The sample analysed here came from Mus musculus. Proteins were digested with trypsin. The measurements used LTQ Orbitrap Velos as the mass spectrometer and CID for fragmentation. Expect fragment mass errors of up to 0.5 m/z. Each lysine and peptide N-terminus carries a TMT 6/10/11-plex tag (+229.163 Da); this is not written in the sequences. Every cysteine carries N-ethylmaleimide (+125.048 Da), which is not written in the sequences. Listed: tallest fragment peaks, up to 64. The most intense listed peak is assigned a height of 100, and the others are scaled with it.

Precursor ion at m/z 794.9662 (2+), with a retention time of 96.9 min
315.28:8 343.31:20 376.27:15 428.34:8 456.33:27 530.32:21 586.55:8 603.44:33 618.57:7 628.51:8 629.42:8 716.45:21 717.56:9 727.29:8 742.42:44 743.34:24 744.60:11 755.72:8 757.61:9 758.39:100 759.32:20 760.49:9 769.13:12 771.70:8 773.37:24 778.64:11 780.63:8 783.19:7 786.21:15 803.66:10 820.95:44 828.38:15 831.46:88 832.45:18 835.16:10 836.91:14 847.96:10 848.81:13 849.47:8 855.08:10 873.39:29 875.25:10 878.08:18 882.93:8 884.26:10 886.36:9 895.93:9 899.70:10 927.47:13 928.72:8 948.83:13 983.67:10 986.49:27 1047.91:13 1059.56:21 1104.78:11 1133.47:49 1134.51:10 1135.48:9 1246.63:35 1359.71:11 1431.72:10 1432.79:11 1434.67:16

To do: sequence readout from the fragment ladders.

The precursor, m/z 794.9662 with charge state 2+, has neutral mass 1587.918 Da.

We read the y series from the C-terminus, starting from water plus a proton (19.018):
y1 376.27: +357.25 = K(+229.16)
y3 530.32: +154.05 = a gap that may be G + P (this step gives no order)
y4 758.39: +228.07 = C(+125.05)
y5 873.39: +115.00 = D
y6 986.49: +113.10 = L/I
y7 1133.47: +146.98 = F
y8 1246.63: +113.16 = L/I
End of the y ladder to MH+: 342.30 = L/I with the terminal +229.16

b ladder from the N-terminus, baseline proton = 1.007:
b1 343.31: +342.30 = L/I with the terminal +229.16
b2 456.33: +113.02 = L/I
b3 603.44: +147.11 = F
b4 716.45: +113.01 = L/I
b5 831.46: +115.01 = D
b6 1059.56: +228.10 = C(+125.05)
The last b ion falls 511.35 short of MH+ minus water, which corresponds to a stretch of undetermined residues

Together the steps give LLFLDC[154.05 Da]K, with each open stretch written as its mass. L is written for L/I.

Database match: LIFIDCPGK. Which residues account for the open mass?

Gap 154.05 -> PG (154.074)
Its calculated mass is 1587.910 Da, and the precursor gives 1587.918.

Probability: 0.99
Annotation:
376.27,y1
530.32,y3
758.39,y4
873.39,y5
986.49,y6
1133.47,y7
1246.63,y8
343.31,b1
456.33,b2
603.44,b3
716.45,b4
831.46,b5
1059.56,b6
315.28,a1
428.34,a2
786.21,parent-18^2
717.56,b4 M+1
759.32,y4 M+1
832.45,b5 M+1
1134.51,y7 M+1